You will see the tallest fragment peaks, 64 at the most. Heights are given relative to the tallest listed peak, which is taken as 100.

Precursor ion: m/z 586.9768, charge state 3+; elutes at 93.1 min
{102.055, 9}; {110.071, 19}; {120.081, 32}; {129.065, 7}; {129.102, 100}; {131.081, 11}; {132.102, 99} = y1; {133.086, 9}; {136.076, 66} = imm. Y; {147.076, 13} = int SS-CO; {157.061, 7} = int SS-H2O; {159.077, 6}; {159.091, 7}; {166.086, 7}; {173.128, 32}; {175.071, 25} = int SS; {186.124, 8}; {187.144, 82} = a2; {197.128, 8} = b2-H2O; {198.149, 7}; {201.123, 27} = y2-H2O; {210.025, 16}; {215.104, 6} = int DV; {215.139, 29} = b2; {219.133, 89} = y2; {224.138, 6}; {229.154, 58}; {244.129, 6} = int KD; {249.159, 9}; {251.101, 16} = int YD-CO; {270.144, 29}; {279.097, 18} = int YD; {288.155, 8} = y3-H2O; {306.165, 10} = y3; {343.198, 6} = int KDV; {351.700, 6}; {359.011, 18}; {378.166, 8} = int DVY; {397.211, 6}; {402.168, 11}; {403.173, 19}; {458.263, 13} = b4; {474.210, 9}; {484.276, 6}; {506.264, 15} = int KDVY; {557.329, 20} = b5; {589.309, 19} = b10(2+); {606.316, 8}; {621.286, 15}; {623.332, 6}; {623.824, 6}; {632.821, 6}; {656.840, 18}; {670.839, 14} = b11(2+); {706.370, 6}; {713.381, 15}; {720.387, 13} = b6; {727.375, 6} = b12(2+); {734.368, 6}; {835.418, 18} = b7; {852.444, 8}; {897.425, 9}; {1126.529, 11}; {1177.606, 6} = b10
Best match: TIKDVYDKVDYLSSL, secure, 99%
Mods: none
Chemical formula: C80H127N17O27
Monoisotopic mass: 1757.9087 Da
Share of listed intensity explained: 54%
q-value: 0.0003
Source protein: Flotillin-2 (FLOT2, Q14254)
Precursor neutral mass: 1757.909 Da
Residues whose order the peaks leave open: T1-I2, K3-D4, K8-D10

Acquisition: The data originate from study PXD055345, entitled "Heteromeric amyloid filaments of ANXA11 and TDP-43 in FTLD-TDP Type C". Sample source (organism): Homo sapiens. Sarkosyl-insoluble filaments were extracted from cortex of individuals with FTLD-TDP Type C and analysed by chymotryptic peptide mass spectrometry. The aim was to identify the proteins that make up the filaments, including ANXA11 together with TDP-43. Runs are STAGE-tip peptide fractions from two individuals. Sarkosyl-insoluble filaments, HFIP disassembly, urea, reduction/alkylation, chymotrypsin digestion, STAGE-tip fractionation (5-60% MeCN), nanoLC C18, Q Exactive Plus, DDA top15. Conditions of this sample: material: prefrontal cortex, sarkosyl-insoluble filament extract; clinical group: FTLD-TDP type C; extract: sarkosyl-insoluble, chymotrypsin digest; fraction: 1. The digest was prepared with chymotrypsin. For these measurements the instrument was Q Exactive Plus and fragmentation was done by HCD.